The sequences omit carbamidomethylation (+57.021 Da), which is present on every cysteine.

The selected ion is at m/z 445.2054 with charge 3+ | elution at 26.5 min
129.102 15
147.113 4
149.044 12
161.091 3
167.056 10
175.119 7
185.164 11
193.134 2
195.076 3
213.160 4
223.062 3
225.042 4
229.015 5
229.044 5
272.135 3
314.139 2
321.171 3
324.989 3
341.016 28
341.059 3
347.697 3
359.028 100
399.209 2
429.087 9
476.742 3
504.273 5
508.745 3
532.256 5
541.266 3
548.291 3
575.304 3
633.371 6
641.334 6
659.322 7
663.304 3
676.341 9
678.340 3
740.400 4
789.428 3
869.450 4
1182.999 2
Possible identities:
- STEM[+15.9949]EVHELSR - 90%
Modifications: oxidation on M4
Elemental formula: C53H88N16O22S
Monoisotopic mass: 1332.5980 Da
Mass error: -2.7 ppm
Matched intensity: 12%
Measured neutral mass: 1332.594 Da
Order not shown by the fragments: S1-E3, E8-S10
Identified fragments:
161.091: a2
175.119: y1
321.171: y5 2+
476.742: y8-CH4SO 2+
504.273: y4
508.745: y8 2+
641.334: y5
740.400: y6
869.450: y7

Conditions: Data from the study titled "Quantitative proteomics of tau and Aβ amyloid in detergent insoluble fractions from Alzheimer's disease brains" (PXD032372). Source species: Homo sapiens. Experimental condition: material: frontal cortex; clinical group: Alzheimer's disease. The proteins were cleaved with trypsin. Acquisition details: instrument Orbitrap Eclipse, fragmentation HCD.